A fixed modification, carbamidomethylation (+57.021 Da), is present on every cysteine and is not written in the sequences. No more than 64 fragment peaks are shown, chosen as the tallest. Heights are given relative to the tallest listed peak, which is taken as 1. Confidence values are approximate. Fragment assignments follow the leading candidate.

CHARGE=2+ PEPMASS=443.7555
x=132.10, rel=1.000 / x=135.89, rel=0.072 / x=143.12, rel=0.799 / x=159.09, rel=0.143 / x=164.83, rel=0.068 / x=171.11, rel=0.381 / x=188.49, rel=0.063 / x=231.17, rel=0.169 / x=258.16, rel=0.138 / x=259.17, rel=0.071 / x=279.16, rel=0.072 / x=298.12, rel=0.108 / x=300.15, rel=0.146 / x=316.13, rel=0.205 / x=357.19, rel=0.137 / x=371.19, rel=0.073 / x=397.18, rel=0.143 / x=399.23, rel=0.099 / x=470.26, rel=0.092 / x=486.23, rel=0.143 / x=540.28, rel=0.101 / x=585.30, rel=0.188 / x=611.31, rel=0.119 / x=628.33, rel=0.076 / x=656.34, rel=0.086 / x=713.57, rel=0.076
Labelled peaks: y1 +I (132.10), y2 +V (231.17), b2 +GL (171.11), b3 +E (300.15), b4 +W (486.23), b5 +V (585.30), b6 +A (656.34), a2 (143.12), internal-EW (316.13), internal-WVA (357.19), imm W (159.09)
Best hit: GLEWVAVI, firm
Mods: none; Chemical formula: C43H67N9O11; Calculated monoisotopic mass: 885.4960 Da; Precursor mass error: +0.5 ppm; Explained intensity: 71%; Cleavages seen: 6 of 7; Termini: one end was not made by the enzyme; Order taken from the database: G1-L2

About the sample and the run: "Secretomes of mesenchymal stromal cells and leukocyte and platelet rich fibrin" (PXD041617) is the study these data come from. The biological source of the sample is Homo sapiens. The study compares the secreted proteome of human bone marrow mesenchymal stromal cells with that of leukocyte- and platelet-rich fibrin, an established growth-factor therapy, in the context of wound healing and regeneration. Conditioned media from three donors per group were analysed by label-free quantitative proteomics, with an additional pooled sample per group. Sample conditions: material: L-PRF conditioned medium; extract: conditioned medium, 3 kDa ultrafiltration. Proteins were cut into peptides with trypsin. Peptides were fragmented with HCD and the spectra were recorded on LTQ Orbitrap Elite.